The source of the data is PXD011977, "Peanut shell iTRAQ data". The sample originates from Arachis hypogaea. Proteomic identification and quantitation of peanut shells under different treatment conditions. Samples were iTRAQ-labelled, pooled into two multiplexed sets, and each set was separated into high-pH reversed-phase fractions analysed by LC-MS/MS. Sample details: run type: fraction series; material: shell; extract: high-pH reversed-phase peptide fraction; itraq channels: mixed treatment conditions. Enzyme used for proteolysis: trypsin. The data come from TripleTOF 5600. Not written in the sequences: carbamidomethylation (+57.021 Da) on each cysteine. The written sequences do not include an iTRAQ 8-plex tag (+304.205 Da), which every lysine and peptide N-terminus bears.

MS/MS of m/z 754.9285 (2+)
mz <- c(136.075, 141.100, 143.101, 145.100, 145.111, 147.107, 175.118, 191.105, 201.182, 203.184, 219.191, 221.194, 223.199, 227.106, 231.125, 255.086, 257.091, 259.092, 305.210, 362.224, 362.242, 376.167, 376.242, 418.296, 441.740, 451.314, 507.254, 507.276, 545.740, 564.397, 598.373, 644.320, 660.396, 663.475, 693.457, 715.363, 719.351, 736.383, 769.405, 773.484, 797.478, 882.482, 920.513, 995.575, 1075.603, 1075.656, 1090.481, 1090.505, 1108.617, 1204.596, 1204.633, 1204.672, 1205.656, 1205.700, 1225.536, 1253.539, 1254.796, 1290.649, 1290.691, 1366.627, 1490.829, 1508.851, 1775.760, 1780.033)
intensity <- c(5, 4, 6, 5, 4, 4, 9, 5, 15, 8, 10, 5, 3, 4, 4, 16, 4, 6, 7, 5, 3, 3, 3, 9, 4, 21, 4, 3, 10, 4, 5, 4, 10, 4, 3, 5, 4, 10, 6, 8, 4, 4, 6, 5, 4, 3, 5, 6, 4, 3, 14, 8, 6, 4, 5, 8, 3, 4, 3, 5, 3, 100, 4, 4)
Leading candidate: GAGVAIPMFSVR
Estimated confidence: 0.90
Modifications: only the fixed ones
Elemental formula: C61[13C]7H113N18[15N]O17S
Monoisotopic mass: 1507.8488 Da
Error: -4.2 ppm
Intensity explained: 31%
Bond coverage: 4 of 11
Neutral mass: 1507.842 Da
Explained peaks: 175.118 [y1] | 660.396 [b5] | 719.351 [y6-NH3] | 736.383 [y6] | 773.484 [b6] | 920.513 [y8] | 1508.851 [precursor]